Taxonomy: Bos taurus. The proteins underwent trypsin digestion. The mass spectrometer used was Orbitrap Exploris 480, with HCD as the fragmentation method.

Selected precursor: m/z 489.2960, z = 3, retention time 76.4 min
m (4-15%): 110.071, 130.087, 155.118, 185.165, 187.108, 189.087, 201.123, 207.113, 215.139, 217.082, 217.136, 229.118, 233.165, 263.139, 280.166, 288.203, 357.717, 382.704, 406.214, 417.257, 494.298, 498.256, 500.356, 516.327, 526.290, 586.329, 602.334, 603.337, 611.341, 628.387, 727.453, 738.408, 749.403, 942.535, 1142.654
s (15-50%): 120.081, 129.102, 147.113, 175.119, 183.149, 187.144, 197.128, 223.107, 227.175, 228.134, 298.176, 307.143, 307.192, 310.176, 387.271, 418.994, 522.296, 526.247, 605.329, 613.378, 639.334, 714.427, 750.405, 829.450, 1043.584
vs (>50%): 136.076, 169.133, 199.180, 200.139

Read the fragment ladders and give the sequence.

The precursor, m/z 489.2960 with charge state 3+, has neutral mass 1464.866 Da.

y ladder, starting at 19.018 for water plus a proton, read from the C-terminus:
y1 147.113: +128.095 = K
y3 417.257: +270.144 = a gap consistent with N + R
y4 516.327: +99.070 = V
y5 613.378: +97.051 = P
y6 714.427: +101.049 = T
y7 829.450: +115.023 = D
y8 942.535: +113.085 = L/I
y9 1043.584: +101.049 = T
y10 1142.654: +99.070 = V
Subtracting the last y ion from MH+: 323.22 = a gap of unknown composition

These singly charged ions give only part of the sequence: [323.22]VTLDTPV[270.144]K. Read L as L or I.

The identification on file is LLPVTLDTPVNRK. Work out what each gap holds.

- LLP: calculated 323.221, observed 323.22
- NR: calculated 270.144, observed 270.144
Calculated mass 1464.866 Da; observed 1464.866 Da.

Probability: 99%
Peak labels:
y1 147.113
y3 417.257
y4 516.327
y5 613.378
y5++ 307.192
y6 714.427
y6++ 357.717
y7 829.450
y8 942.535
y9 1043.584
y9++ 522.296
y10 1142.654
b2 227.175
y1-H2O 129.102
y1-NH3 130.087
a2 199.180
internal-PVT-H2O 280.166
internal-PVT 298.176
internal-PVTLD 526.290